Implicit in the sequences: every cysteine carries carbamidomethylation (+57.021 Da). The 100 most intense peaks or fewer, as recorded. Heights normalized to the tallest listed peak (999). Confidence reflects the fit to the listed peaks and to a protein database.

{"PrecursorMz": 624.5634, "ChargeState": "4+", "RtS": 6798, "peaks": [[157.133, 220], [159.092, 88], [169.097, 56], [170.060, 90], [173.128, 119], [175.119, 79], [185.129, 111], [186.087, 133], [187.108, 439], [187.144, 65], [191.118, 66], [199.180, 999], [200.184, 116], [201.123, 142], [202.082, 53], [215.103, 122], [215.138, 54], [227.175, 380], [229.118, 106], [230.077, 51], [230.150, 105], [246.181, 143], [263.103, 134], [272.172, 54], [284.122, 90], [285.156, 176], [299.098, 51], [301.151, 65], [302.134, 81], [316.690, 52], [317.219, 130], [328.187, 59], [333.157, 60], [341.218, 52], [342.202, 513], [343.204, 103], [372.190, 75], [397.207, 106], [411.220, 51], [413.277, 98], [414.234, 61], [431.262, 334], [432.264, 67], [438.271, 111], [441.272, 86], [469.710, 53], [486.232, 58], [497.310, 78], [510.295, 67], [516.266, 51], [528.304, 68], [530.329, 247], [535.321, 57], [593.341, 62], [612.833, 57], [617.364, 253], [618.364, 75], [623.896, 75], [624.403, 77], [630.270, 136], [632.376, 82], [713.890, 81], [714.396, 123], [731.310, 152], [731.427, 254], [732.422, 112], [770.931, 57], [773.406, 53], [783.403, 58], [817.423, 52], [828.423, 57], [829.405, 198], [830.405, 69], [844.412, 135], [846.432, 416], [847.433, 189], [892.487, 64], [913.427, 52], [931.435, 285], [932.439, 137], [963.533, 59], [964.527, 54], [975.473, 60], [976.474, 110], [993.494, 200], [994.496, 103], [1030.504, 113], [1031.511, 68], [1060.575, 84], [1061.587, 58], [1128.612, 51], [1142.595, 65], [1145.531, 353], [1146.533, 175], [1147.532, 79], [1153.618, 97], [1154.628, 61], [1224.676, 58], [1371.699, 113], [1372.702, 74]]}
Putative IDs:
1. IIDVSLTKEEQDMFDNSVNAVK, high
Modifications: none | Theoretical neutral mass: 2494.2261 Da | Precursor error: -0.7 ppm | Matched intensity: 62% | Bond coverage: 13 of 21 | From protein: Malate dehydrogenase (mdh, Q5LXE1) | Location: 285-306 | Stretches of unproven order: L6-E10, Q11-D12, D15-N16, V21-K22
Fragment matches:
ion	m/z
internal VS-H2O	169.097
internal SL-CO	173.128
internal NA	186.087
internal VS	187.108
internal LT-CO	187.144
a2+	199.180
a2+ isotope	200.184
internal SL	201.123
internal NS	202.082
internal DV	215.103
internal LT	215.138
b2+	227.175
internal ID	229.118
internal DN	230.077
internal TK	230.150
y2+	246.181
internal FD	263.103
internal DVS-H2O	284.122
internal VNA	285.156
internal NSV	301.151
internal DVS	302.134
y3+	317.219
internal IDV	328.187
b3+	342.202
b3+ isotope	343.204
internal SVNA	372.190
a4+	413.277
y4-NH3+	414.234
y4+	431.262
y4+ isotope	432.264
b4+	441.272
b5-H2O+	510.295
b5+	528.304
y5+	530.329
y6+	617.364
y6+ isotope	618.364
y8-H2O+	828.423
y8-NH3+	829.405
y8-NH3+ isotope	830.405
y8+	846.432
y8+ isotope	847.433
b16-NH3++	931.435
y9-NH3+	976.474
y9+	993.494
y9+ isotope	994.496
b10+	1128.612
b12+	1371.699
b12+ isotope	1372.702
Looks chimeric with: GATVTFEGDITFPPPPPK, 3+, precursor 624.33. Ions: y3+ 341.218, y4+ 438.271, y5+ 535.321, y6+ 632.376

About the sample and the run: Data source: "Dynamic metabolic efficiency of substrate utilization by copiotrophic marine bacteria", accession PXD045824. The study's record names Alteromonas macleodii and Ruegeria pomeroyi DSS-3. Conditions of this sample: strain: DSS-3; material: cells; medium: glucose + acetate. Proteins were proteolysed with trypsin. The measurements were made on Orbitrap Fusion.